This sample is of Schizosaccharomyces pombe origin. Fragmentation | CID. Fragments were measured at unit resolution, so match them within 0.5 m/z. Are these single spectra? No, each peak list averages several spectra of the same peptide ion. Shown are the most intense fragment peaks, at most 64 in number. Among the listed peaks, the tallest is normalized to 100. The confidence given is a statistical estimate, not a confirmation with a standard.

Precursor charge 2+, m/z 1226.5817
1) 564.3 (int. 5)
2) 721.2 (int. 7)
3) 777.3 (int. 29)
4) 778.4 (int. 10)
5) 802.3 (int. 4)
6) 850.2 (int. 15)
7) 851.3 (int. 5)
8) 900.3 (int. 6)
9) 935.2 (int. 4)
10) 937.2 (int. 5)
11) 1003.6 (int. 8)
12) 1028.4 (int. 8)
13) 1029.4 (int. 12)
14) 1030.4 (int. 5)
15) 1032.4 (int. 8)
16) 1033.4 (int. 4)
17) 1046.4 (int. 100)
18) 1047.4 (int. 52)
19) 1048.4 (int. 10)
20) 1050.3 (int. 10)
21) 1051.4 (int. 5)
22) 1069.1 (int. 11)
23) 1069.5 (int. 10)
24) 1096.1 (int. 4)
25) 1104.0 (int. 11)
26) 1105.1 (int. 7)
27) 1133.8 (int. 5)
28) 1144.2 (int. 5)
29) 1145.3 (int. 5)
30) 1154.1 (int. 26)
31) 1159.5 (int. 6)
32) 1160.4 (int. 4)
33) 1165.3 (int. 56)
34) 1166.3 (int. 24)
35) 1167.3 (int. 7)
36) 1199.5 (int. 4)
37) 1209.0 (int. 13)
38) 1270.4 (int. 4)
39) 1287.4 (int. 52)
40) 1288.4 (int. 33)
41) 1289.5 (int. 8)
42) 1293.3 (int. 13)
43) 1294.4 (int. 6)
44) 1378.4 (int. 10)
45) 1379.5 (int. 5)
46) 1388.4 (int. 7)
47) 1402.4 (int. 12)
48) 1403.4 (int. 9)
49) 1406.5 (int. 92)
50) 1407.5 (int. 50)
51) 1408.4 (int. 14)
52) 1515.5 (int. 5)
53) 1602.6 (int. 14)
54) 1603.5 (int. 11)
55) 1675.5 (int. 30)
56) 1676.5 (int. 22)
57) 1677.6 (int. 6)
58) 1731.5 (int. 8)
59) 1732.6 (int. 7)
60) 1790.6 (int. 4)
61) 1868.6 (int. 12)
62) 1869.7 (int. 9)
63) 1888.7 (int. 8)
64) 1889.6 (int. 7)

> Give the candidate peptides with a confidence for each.
SVEMHHESLDAGLPGDNVGFNVK (prob. 99%)

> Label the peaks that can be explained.
y5	564.3
b6	721.2
y7	777.3
y7 isotope	778.4
b7	850.2
b7 isotope	851.3
b8	937.2
y19++	1003.6
y10-H2O	1028.4
y10-NH3	1029.4
y10-NH3 isotope	1030.4
b9-H2O	1032.4
b9-H2O isotope	1033.4
y10	1046.4
y10 isotope	1047.4
b9	1050.3
b9 isotope	1051.4
y20++	1069.1
b21++	1104.0
y11	1159.5
y11 isotope	1160.4
b10	1165.3
b10 isotope	1166.3
y12-NH3	1199.5
y13-NH3	1270.4
y13	1287.4
y13 isotope	1288.4
b12	1293.3
b12 isotope	1294.4
a13	1378.4
b13-H2O	1388.4
y14	1402.4
y14 isotope	1403.4
b13	1406.5
b13 isotope	1407.5
y15	1515.5
y16	1602.6
y16 isotope	1603.5
b16	1675.5
b16 isotope	1676.5
y17	1731.5
y17 isotope	1732.6
y18	1868.6
y18 isotope	1869.7
b18	1888.7
b18 isotope	1889.6

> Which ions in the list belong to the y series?
y5, y7, y10, y11, y13, y14, y15, y16, y17, y18, y19 and y20.

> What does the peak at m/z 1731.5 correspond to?
m/z 1731.5 is assigned as y17, that is, the last 17 residues (ESLDAGLPGDNVGFNVK), charge 1+.

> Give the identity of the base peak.
You are looking at y10 at m/z 1046.4, which corresponds to the last 10 residues (PGDNVGFNVK), charge 1+.

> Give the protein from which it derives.
Elongation factor 1-alpha-A (tef101, P0CT53), residues 289 to 311 (shared; other genes: 2).